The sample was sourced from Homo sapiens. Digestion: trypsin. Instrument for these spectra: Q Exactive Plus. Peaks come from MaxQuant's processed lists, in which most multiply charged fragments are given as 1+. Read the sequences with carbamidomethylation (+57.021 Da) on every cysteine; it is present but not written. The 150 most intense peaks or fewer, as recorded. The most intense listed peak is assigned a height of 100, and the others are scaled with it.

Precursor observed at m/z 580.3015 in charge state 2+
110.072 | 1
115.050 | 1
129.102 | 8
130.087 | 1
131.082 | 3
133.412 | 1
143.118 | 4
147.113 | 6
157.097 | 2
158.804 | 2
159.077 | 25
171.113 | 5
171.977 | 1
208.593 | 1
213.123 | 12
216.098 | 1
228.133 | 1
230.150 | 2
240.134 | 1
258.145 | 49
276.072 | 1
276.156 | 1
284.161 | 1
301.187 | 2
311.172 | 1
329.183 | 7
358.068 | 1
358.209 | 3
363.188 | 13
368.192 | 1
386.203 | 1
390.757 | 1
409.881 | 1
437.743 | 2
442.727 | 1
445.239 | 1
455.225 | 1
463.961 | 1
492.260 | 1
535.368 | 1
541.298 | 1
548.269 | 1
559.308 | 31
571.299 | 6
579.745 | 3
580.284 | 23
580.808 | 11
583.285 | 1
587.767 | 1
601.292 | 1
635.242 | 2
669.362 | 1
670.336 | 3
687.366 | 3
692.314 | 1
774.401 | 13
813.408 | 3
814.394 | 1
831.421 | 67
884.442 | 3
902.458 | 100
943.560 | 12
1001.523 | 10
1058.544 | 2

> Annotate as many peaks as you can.
147.113: y(1), 276.156: y(2), 363.188: y(3), 559.308: y(5), 687.366: y(6), 774.401: y(7), 831.421: y(8), 902.458: y(9), 1001.523: y(10), 1058.544: y(11), 159.077: b(2), 258.145: b(3), 329.183: b(4), 386.203: b(5), 601.292: b(7), 884.442: b(10), 129.102: y(1)-H2O, 130.087: y(1)-NH3, 541.298: y(5)-H2O, 669.362: y(6)-H2O, 670.336: y(6)-NH3, 813.408: y(8)-H2O, 814.394: y(8)-NH3, 442.727: y(9)-H2O²⁺, 492.260: y(10)-H2O²⁺, 240.134: b(3)-H2O, 311.172: b(4)-H2O, 368.192: b(5)-H2O, 455.225: b(6)-H2O, 583.285: b(7)-H2O, 131.082: a(2), 230.150: a(3), 301.187: a(4), 358.209: a(5), 571.299: parent-H2O²⁺, 143.118: internal VA-CO, 157.097: internal GV, 171.113: internal VA, 216.098: internal SQ, 228.133: internal GVA, 284.161: internal PVS

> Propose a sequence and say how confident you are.
TGVAGSQPVSEK
Match probability: 0.99

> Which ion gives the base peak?
That's y(9) at m/z 902.458, in other words the last 9 residues (AGSQPVSEK), charge 1+.